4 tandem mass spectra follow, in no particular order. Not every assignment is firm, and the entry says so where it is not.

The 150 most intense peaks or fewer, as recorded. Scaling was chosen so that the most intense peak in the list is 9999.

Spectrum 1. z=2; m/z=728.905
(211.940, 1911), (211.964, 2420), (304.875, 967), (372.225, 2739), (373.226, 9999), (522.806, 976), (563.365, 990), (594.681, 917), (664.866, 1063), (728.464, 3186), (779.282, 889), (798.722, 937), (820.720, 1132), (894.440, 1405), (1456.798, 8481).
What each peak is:
563.37 y4
894.44 b8
1456.80 parent
Best hit: RVGESIHDIFRK - about even
Observed mass: 1455.795 Da

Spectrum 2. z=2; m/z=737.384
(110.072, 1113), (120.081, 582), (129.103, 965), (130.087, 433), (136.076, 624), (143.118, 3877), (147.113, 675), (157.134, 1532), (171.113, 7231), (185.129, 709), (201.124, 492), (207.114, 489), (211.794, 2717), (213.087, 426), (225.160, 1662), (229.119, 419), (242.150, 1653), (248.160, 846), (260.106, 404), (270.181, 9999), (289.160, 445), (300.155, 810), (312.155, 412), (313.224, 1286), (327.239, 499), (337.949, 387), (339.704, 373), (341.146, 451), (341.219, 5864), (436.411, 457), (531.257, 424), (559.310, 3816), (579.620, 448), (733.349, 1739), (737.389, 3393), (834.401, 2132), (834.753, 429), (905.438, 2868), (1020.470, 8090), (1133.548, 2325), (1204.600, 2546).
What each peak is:
147.11 y1
248.16 y2
559.31 y5
733.35 y6
834.40 y7
905.44 y8
1020.47 y9
1133.55 y10
1204.60 y11
171.11 b2
270.18 b3
341.22 b4
129.10 y1-H2O
130.09 y1-NH3
143.12 a2
313.22 a4
737.39 parent^2
157.13 int. AI-CO
185.13 int. AI
201.12 int. VT
213.09 int. PD
229.12 int. ID
300.16 int. AID
312.16 int. PDV
Best hit: GLVAIDATC[+71.0371]PDVTK - highly likely
Taxon: Bacillus subtilis | Observed mass: 1472.753 Da

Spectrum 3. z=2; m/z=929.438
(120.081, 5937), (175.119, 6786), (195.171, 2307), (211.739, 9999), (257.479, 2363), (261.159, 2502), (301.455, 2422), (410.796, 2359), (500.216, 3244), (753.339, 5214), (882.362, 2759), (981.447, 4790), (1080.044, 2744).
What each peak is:
175.12 y1
753.34 y6
882.36 y7
981.45 y8
120.08 immonium F
Best hit: GFTTELEVVEGMQFDR - highly likely
Bonds covered: 4 of 15 | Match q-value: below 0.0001 | Observed mass: 1856.861 Da

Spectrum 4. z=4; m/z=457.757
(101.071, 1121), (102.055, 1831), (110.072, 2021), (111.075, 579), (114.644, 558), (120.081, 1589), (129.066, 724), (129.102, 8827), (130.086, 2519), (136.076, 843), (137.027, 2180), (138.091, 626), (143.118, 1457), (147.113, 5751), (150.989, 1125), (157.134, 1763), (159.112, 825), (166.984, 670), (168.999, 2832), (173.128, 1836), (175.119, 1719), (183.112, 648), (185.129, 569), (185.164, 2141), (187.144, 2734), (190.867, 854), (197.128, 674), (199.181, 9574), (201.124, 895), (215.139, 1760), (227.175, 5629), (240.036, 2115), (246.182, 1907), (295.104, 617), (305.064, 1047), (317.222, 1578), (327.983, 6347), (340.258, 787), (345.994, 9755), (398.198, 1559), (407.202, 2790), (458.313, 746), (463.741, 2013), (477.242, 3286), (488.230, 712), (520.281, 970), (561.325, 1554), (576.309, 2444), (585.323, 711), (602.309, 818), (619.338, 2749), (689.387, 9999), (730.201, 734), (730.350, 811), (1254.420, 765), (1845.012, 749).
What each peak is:
147.11 y1
317.22 y3
159.11 y3^2
619.34 y6
407.20 b7^2
463.74 b8^2
520.28 b9^2
129.10 y1-H2O
130.09 y1-NH3
201.12 y4-NH3^2
602.31 y6-NH3
398.20 b7-H2O^2
110.07 immonium H
136.08 immonium Y
Best hit: SRPYHATLLAVNSTGLK - highly likely
Bonds covered: 6 of 16 | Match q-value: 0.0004 | Taxon: Bacillus subtilis | Observed mass: 1826.999 Da

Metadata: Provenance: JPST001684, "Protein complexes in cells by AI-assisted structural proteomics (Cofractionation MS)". Material from Bacillus subtilis subsp. subtilis str. 168 was analysed. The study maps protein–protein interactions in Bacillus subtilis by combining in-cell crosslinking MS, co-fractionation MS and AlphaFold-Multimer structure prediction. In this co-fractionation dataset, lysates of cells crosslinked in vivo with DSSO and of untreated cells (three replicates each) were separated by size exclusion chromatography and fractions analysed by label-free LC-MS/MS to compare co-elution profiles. Protease used: trypsin. Spectra from Q Exactive.